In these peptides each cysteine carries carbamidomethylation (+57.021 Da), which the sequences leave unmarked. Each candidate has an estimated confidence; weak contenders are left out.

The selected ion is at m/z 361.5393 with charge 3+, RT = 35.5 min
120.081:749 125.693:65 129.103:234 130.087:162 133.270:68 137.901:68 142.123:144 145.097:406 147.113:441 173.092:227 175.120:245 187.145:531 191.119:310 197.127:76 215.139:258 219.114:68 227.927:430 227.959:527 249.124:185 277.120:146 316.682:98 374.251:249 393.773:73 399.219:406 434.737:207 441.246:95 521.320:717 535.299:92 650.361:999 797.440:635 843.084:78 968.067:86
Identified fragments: 120.081: imm. F | 145.097: int(TA-CO) | 173.092: int(TA) | 175.120: y1 | 187.145: a2 | 191.119: int(AF-CO) | 197.127: b2-H2O | 215.139: b2 | 219.114: int(AF) | 249.124: int(FE-CO) | 277.120: int(FE) | 316.682: y5-H2O^2+ | 374.251: y3 | 399.219: y6^2+ | 434.737: y7^2+ | 521.320: y4 | 650.361: y5
Hits:
  LTAFEFAKR - very high
Molecular formula: C51H79N13O13
Monoisotopic mass: 1081.5920 Da
Precursor error: +3.7 ppm
Share of listed intensity explained: 65%
Backbone bonds with an ion: 6 of 8
Order not fixed by the main ion series: L1-T2, A7-K8

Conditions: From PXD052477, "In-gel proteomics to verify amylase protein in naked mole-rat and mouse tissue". Species listed for the study: Mus musculus and Heterocephalus glaber. Digestion: trypsin. Measured on Orbitrap Exploris 480 (HCD).